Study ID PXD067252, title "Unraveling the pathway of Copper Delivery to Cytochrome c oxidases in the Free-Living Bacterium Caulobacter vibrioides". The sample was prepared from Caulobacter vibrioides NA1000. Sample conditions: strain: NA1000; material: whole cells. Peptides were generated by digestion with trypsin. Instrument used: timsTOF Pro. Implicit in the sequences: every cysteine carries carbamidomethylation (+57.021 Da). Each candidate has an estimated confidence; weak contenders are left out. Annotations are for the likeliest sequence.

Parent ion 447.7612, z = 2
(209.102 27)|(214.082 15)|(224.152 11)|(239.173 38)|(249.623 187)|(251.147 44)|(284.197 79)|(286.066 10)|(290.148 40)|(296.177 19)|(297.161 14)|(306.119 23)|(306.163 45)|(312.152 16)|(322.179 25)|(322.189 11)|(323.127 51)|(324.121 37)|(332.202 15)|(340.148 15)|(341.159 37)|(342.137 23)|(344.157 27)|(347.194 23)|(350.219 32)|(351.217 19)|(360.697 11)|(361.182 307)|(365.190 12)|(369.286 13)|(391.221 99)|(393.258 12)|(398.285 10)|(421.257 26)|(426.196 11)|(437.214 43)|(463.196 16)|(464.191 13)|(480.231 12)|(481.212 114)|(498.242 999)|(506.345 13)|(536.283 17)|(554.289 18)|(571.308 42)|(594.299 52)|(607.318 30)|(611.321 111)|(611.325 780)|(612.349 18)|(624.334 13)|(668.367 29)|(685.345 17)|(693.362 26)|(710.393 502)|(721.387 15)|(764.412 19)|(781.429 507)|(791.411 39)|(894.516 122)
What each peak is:
y2	290.148
y3	361.182
y4	498.242
y4(2+)	249.623
y5	611.325
y5(2+)	306.163
y6	710.393
y7	781.429
y7(2+)	391.221
b3	284.197
y3-NH3	344.157
y4-H2O	480.231
y4-NH3	481.212
y5-NH3	594.299
y5-H2O(2+)	297.161
y6-NH3	693.362
y7-NH3	764.412
p	894.516
internal HA	209.102
internal IHA	322.189
internal VIH	350.219
internal AVIH	421.257
internal IHAD	437.214
Best match: LAVIHADR
How sure: 99%
Modified residues: none
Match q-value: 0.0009
Protein match: TonB-dependent outer membrane channel HutA (hutA, A0A0H3CA06)
Protein positions: 643-650
Species: Caulobacter vibrioides
Neutral mass: 893.508 Da
Termini: one end was not made by the enzyme